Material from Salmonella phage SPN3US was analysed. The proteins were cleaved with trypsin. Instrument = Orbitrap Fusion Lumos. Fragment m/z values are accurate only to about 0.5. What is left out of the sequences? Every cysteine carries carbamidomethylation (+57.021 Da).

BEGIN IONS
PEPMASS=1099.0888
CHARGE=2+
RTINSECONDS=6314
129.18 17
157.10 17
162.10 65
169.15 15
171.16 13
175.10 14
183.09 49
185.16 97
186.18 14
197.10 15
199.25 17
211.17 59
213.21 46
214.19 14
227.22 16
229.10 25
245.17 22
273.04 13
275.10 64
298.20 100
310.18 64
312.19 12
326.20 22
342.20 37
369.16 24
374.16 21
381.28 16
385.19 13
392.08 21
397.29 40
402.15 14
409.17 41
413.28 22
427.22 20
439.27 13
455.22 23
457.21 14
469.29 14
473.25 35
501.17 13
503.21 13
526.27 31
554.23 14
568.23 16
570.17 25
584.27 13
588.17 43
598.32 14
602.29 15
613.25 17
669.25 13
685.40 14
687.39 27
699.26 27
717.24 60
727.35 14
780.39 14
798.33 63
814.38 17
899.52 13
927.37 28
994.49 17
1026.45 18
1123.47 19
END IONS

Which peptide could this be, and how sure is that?
AILVESGQPVEFDEPLVVIE(+14.02)
ID confidence: 0.90

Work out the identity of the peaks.
298.20 is b3, 185.16 is b2, 162.10 is y1, 275.10 is y2, 798.33 is b8, 397.29 is b4, 473.25 is y4, 526.27 is b5, 927.37 is y8, 369.16 is a4, 455.22 is y4-H2O, 374.16 is y3, 1123.47 is b11, 157.10 is a2, 613.25 is b6, 994.49 is b10, 568.23 is y5-H2O, 780.39 is b8-H2O

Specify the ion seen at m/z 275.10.
The signal at m/z 275.10 corresponds to y2, namely the last 2 residues (IE), charge 1+.

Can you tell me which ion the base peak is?
The peak at m/z 298.20 belongs to b3, i.e. the first 3 residues (AIL), charge 1+.

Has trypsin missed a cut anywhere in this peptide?
No missed sites.

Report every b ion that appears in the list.
b2, b3, b4, b5, b6, b8, b10 and b11.